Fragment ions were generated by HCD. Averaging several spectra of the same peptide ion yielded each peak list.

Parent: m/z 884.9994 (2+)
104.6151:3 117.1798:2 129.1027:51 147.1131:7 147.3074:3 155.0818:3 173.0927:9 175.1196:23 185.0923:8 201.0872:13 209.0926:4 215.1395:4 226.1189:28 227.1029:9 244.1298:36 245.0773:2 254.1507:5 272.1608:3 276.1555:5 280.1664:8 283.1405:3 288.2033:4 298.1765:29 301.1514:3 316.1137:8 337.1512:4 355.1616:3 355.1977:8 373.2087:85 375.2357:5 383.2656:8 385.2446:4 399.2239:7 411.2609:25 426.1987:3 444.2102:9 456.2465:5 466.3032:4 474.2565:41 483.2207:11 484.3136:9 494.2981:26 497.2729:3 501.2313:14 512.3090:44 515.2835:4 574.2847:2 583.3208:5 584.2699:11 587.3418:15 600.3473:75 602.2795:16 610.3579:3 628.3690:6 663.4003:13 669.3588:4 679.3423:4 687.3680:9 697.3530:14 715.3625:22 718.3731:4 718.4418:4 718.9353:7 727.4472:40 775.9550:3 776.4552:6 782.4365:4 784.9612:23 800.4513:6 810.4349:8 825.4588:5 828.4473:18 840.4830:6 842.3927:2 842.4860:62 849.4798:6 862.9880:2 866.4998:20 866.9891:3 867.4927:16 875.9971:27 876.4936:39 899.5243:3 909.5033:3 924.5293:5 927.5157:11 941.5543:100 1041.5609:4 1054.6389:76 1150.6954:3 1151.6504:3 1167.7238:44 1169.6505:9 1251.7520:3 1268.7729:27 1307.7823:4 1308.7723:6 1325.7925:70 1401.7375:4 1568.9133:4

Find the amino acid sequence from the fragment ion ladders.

The precursor is at m/z 884.9994, its charge is 2+, and its neutral mass is 1767.984 Da.

The y series goes from the C-terminus, and its starting value is water plus a proton (19.018):
y1 175.1196: +156.1018 = R
y2 288.2033: +113.0837 = L/I
y3 375.2357: +87.0324 = S
y5 600.3473: +225.1116 = a gap that could be P + Q
y7 842.4860: +242.1387 = a gap that could be E + L/I, or K + N
y8 941.5543: +99.0683 = V
y9 1054.6389: +113.0846 = L/I
y10 1167.7238: +113.0849 = L/I
y11 1268.7729: +101.0491 = T
y12 1325.7925: +57.0196 = G
y14 1568.9133: +243.1208 = a gap that could be D + K, or R + S
Delta (MH+ - last y): 200.08 = a gap that could be A + E, or C + P

b-ion series, N-terminus onward, starting at 1.007 (a proton):
b2 201.0872: +200.0799 = a gap that could be A + E, or C + P
b3 316.1137: +115.0265 = D
b4 444.2102: +128.0965 = K
b5 501.2313: +57.0211 = G
b6 602.2795: +101.0482 = T
b7 715.3625: +113.0830 = L/I
b8 828.4473: +113.0848 = L/I
b9 927.5157: +99.0684 = V
b10 1041.5609: +114.0452 = N
b11 1169.6505: +128.0896 = K

Reading, N- to C-terminus: {200.0799}DKGTLLVNK{225.1116}SLR (unresolved stretches are given as masses). L is written for L/I.

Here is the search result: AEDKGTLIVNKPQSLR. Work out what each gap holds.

Gap 200.0799 -> AE (200.080)
Gap 225.1116 -> PQ (225.111)
Calculated mass 1767.984 Da; observed 1767.984 Da.

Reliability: 99%
Fragment matches:
175.1196 → y1 +R
288.2033 → y2 +L
375.2357 → y3 +S
600.3473 → y5 +PQ
842.4860 → y7 +NK
941.5543 → y8 +V
1054.6389 → y9 +I
1167.7238 → y10 +L
1268.7729 → y11 +T
1325.7925 → y12 +G
663.4003 → y12²⁺
727.4472 → y13²⁺ +K
1568.9133 → y14 +D
784.9612 → y14²⁺
849.4798 → y15²⁺ +E
201.0872 → b2 +AE
316.1137 → b3 +D
444.2102 → b4 +K
501.2313 → b5 +G
602.2795 → b6 +T
715.3625 → b7 +L
828.4473 → b8 +I
927.5157 → b9 +V
1041.5609 → b10 +N
1169.6505 → b11 +K
583.3208 → y5-NH3
825.4588 → y7-NH3
924.5293 → y8-NH3
1150.6954 → y10-NH3
1251.7520 → y11-NH3
1307.7823 → y12-H2O
1308.7723 → y12-NH3
718.4418 → y13-H2O²⁺
718.9353 → y13-NH3²⁺
775.9550 → y14-H2O²⁺
776.4552 → y14-NH3²⁺
840.4830 → y15-H2O²⁺
426.1987 → b4-H2O
483.2207 → b5-H2O
584.2699 → b6-H2O
697.3530 → b7-H2O
810.4349 → b8-H2O
909.5033 → b9-H2O
1151.6504 → b11-H2O
173.0927 → a2
574.2847 → a6
687.3680 → a7
800.4513 → a8
899.5243 → a9
875.9971 → p-H2O²⁺
876.4936 → p-NH3²⁺
215.1395 → int(TL)
226.1189 → int(PQ)
244.1298 → int(DK)
245.0773 → int(ED)
254.1507 → int(GTL-H2O)
272.1608 → int(GTL)
301.1514 → int(DKG)
385.2446 → int(GTLI)